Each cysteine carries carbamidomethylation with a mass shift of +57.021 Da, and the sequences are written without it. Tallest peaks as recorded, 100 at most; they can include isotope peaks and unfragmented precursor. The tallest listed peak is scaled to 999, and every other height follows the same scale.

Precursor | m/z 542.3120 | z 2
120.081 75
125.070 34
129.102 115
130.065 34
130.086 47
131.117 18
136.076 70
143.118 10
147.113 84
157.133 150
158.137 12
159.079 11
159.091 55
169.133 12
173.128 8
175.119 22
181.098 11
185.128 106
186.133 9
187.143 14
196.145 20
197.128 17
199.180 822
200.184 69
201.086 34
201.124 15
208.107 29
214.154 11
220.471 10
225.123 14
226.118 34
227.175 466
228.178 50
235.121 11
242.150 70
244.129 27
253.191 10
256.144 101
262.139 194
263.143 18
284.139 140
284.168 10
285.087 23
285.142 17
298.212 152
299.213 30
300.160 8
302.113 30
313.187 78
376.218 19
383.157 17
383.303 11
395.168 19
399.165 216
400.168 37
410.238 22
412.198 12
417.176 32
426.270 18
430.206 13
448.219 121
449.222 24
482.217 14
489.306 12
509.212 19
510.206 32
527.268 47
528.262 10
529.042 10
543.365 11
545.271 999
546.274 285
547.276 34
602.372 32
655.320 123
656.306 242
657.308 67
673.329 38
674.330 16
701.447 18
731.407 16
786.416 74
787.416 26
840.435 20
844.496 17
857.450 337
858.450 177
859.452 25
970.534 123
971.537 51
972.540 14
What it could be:
#1 ILAIQPWDK	99%
Mods: none | Share of listed intensity explained: 87% | Cleavages seen: 8 of 8 | Precursor neutral mass: 1082.609 Da | Order not fixed by the main ion series: none
Peak annotations:
129.102 → y1-H2O
130.086 → y1-NH3
147.113 → y1
157.133 → internal-LA-CO
158.137 → internal-LA-CO isotope
159.091 → W immonium
185.128 → internal-LA
186.133 → internal-LA isotope
199.180 → a2
200.184 → a2 isotope
214.154 → internal-IQ-CO
226.118 → internal-QP
227.175 → b2
228.178 → b2 isotope
242.150 → internal-IQ
244.129 → y2-H2O
256.144 → internal-PW-CO
262.139 → y2
263.143 → y2 isotope
284.139 → internal-PW
285.142 → internal-PW isotope
298.212 → b3
299.213 → b3 isotope
302.113 → internal-WD
313.187 → internal-AIQ
399.165 → internal-PWD
400.168 → internal-PWD isotope
410.238 → internal-AIQP
412.198 → internal-QPW
426.270 → internal-LAIQ
430.206 → y3-H2O
448.219 → y3
449.222 → y3 isotope
545.271 → y4
546.274 → y4 isotope
547.276 → y4 2nd isotope
655.320 → y5-H2O
656.306 → y5-NH3
657.308 → y5-NH3 isotope
673.329 → y5
674.330 → y5 isotope
786.416 → y6
787.416 → y6 isotope
857.450 → y7
858.450 → y7 isotope
859.452 → y7 2nd isotope
970.534 → y8
971.537 → y8 isotope
972.540 → y8 2nd isotope

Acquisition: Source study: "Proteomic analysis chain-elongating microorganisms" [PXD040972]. Experimental condition: organism: Clostridium kluyveri-dominated enrichment culture; material: cell pellet; medium: mineral medium. The peptides result from digestion with trypsin. Which instrument and fragmentation? Q Exactive and HCD.